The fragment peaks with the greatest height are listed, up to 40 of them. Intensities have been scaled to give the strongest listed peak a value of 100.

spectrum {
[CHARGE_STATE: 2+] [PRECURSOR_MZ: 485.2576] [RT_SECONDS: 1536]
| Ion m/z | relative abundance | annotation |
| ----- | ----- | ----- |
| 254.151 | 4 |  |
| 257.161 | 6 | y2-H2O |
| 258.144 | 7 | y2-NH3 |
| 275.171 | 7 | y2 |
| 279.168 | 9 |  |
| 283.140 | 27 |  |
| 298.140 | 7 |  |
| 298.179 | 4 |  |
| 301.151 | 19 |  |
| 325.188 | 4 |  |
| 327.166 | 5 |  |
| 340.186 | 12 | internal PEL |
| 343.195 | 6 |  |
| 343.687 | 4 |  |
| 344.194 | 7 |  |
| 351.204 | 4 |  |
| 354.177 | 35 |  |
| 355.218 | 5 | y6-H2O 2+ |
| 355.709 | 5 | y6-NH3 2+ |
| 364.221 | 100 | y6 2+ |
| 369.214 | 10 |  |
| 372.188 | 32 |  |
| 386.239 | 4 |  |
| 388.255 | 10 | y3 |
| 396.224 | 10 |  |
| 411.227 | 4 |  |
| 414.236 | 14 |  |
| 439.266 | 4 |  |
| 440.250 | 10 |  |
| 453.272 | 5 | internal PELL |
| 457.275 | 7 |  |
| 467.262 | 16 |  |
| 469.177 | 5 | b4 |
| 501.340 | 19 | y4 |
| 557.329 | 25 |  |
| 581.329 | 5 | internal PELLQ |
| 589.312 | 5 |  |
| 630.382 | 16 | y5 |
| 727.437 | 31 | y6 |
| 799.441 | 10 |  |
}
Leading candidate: [Gln->pyro-Glu]-QMPELLQK
Estimated confidence: confident
Close rivals: none
Theoretical neutral mass: 968.5001 Da
Explained intensity: 45%
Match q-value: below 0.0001
From protein: DNA gyrase subunit B (gyrB, Q1DFM8)
Residues: 529-536
Organism: Myxococcus xanthus
Measured neutral mass: 968.501 Da
Order not shown by the fragments: Q1-M2, Q7-K8

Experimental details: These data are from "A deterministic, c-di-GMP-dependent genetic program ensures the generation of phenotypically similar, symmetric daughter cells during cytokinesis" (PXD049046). This sample is of Myxococcus xanthus origin. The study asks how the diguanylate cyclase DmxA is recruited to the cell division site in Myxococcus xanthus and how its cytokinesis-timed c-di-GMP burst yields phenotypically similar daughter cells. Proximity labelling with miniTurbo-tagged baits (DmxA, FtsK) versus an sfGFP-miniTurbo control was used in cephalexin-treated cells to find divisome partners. Experimental condition: material: cells; treatment: biotin 100 µM and cephalexin 35 µg/ml; time: 4 h; medium: 1% CTT liquid medium; extract: streptavidin enrichment of biotinylated proteins, on-bead tryptic digest. Proteolysis was carried out with trypsin. Fragmentation: HCD; instrument: Orbitrap Exploris 480.